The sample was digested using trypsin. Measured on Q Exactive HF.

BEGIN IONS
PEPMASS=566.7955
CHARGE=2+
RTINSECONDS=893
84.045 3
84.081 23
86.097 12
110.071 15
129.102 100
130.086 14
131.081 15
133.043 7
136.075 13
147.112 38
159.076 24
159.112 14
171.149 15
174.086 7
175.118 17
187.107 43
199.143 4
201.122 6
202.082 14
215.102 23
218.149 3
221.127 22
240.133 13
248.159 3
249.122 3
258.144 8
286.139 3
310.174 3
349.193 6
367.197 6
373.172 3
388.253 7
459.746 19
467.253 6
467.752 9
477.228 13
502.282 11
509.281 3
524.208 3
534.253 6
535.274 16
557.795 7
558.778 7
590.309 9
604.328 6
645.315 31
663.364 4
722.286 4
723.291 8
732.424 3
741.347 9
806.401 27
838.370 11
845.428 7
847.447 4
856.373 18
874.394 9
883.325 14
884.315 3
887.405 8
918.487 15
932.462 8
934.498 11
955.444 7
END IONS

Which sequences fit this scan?
1. DVADKTDAAVK - firm

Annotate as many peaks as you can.
147.112  y1 +K
388.253  y4 +AAV
604.328  y6 +TD
732.424  y7 +K
847.447  y8 +D
918.487  y9 +A
459.746  y9(2+)
509.281  y10(2+) +V
215.102  b2 +DV
286.139  b3 +A
373.172  b7(2+)
887.405  b9 +AA
129.102  y1-18
130.086  y1-17
187.107  a2
258.144  a3
557.795  precursor-18(2+)
84.081  immonium K-17

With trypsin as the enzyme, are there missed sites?
The number of missed sites is 1: after K5.

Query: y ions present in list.
y1, y4, y6, y7, y8, y9 and y10.

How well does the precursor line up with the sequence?
The error is -0.6 ppm, given a calculated m/z of 566.7959.

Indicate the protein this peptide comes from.
Ankyrin-2-like (A0A7M7Q4G2), residues 5635 to 5645; the same sequence is also encoded elsewhere (other genes: 30).